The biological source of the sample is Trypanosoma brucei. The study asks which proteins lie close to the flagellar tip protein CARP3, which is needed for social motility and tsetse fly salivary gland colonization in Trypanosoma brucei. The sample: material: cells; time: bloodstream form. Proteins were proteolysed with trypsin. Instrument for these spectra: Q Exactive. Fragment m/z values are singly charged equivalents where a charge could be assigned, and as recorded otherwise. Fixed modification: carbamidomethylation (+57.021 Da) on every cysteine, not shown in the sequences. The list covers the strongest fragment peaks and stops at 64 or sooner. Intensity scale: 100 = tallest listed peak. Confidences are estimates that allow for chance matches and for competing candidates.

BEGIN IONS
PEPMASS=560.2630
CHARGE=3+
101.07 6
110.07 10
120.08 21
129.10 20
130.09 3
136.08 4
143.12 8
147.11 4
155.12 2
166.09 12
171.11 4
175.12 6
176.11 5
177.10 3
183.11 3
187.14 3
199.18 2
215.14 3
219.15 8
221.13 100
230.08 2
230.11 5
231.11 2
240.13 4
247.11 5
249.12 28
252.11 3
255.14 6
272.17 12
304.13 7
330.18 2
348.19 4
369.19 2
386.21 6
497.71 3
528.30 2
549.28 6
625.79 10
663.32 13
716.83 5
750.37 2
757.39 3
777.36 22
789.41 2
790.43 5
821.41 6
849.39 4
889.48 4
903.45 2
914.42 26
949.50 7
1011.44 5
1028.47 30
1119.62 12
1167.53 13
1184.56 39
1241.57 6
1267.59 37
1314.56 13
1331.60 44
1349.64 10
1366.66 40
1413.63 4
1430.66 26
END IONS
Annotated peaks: y1 +R (175.12) | y2 +P (272.17) | y3 +N (386.21) | y4 +Y (549.28) | y5 +N (663.32) | y6 +N (777.36) | y7 +H (914.42) | y8 +N (1028.47) | y10 +GV (1184.56) | y11 +M(+15.99) (1331.60) | y12 +V (1430.66) | b2 +TF (249.12) | b3 +V (348.19) | y2-NH3 (255.14) | y3-NH3 (369.19) | y8-NH3 (1011.44) | y10-NH3 (1167.53) | y11-CH4SO (1267.59) | y11-NH3 (1314.56) | y12-CH4SO (1366.66) | y12-NH3 (1413.63) | b2-H2O (231.11) | b3-H2O (330.18) | a2 (221.13) | internal VM(+15.99) (247.11) | internal NH (252.11) | internal VM(+15.99)G (304.13) | imm. H (110.07) | imm. F (120.08) | imm. Y (136.08)
Rank 1: TFVM(+15.99)GVNHNNYNPR
P(correct): 0.99
PTMs: oxidation on M4
Calculated mass: 1677.7682 Da
Precursor mass error: -0.6 ppm
Intensity explained: 75%
Backbone bonds with an ion: 11 of 13
Source protein: Glyceraldehyde-3-phosphate dehydrogenase, glycosomal (P22512)
Stretches of unproven order: T1-F2, G5-V6